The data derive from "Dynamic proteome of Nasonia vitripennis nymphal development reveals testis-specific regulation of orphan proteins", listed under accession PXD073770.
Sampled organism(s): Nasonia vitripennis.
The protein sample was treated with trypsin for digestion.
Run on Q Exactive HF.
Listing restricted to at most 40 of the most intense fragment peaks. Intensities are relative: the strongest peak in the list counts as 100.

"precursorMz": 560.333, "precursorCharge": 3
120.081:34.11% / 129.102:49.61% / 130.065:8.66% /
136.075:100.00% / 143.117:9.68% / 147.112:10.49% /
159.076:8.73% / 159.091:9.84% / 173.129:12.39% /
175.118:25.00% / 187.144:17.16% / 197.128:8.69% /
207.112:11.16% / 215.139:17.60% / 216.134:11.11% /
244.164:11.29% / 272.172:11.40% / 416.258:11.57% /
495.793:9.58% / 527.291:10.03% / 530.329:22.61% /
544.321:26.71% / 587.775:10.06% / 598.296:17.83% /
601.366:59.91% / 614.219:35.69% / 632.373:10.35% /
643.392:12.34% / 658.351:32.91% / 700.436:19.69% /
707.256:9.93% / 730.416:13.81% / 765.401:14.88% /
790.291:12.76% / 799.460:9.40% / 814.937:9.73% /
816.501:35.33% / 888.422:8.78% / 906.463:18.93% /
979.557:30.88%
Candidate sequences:
1. KVIQYLAYVAASKPK (0.99)
Elemental formula: C80H131N19O20
Explained intensity: 45%
Cleavages seen: 7 of 14
Order not fixed by the main ion series: K1-Y5, L6-A7, A11-K13
What each peak is:
  129.102 y1-H2O
  136.075 immonium Y
  147.112 y1
  244.164 y2
  530.329 y5
  601.366 y6
  632.373 b5
  700.436 y7
  799.460 b7-NH3
  816.501 b7
  979.557 b8